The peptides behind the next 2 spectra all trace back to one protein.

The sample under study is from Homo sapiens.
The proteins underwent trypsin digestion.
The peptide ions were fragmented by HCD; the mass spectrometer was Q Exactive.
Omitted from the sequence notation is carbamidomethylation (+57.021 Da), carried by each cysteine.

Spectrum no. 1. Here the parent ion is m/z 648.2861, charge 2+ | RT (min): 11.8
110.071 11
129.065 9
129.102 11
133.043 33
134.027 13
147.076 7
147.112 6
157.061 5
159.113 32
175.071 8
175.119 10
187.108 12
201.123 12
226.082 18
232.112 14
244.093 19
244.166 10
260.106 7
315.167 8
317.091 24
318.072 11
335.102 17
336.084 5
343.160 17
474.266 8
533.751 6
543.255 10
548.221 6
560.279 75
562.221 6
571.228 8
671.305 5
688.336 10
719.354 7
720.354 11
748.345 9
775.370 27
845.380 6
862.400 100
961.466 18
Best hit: SSCVSSQPSSNR
Certainty: 99%
Ions assigned: immonium C(cam) 133.043; a2 147.076; b2-H2O 157.061; internal VS-CO 159.113; b2 175.071; y1 175.119; internal VS 187.108; internal CV-CO 232.112; internal CV 260.106; b3-H2O 317.091; b3 335.102; y5-NH3 543.255; y5 560.279; y6-NH3 671.305; y6 688.336; y7 775.370; y8-NH3 845.380; y8 862.400; y9 961.466

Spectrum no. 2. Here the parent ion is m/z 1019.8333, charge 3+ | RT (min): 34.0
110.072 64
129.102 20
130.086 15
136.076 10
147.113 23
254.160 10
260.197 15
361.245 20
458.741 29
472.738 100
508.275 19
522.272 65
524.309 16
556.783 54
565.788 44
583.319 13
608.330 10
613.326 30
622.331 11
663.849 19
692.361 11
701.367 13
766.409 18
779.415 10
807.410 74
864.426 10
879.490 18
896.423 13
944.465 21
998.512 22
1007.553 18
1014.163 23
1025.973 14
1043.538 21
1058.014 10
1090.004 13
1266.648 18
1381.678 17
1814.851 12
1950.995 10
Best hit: RPTVESHHVSITGM[Oxidation]QDCVQLNQYTLK
Certainty: 99%
Ions assigned: immonium H 110.072; y1-H2O 129.102; y1-NH3 130.086; immonium Y 136.076; y1 147.113; b2 254.160; y2 260.197; y3 361.245; b8^2 472.738; b9^2 522.272; y4 524.309; b10-H2O^2 556.783; b10^2 565.788; b5 583.319; b11-H2O^2 613.326; b11^2 622.331; b12-H2O^2 663.849; b13-H2O^2 692.361; b13^2 701.367; y6 766.409; a7 779.415; b7 807.410; y7 879.490; b16^2 896.423; b8 944.465; y8 1007.553; precursor-NH3^3 1014.163; b18^2 1025.973; b9 1043.538; b19^2 1090.004; y10 1266.648; y11 1381.678; y15 1814.851

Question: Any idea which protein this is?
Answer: Calcium/calmodulin-dependent protein kinase kinase 2 (CAMKK2, Q96RR4).

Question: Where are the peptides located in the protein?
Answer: SSCVSSQPSSNR (2-13), RPTVESHHVSITGMQDCVQLNQYTLK (143-168).

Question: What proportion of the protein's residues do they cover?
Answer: The coverage comes to 38 of 588 residues, or 6%.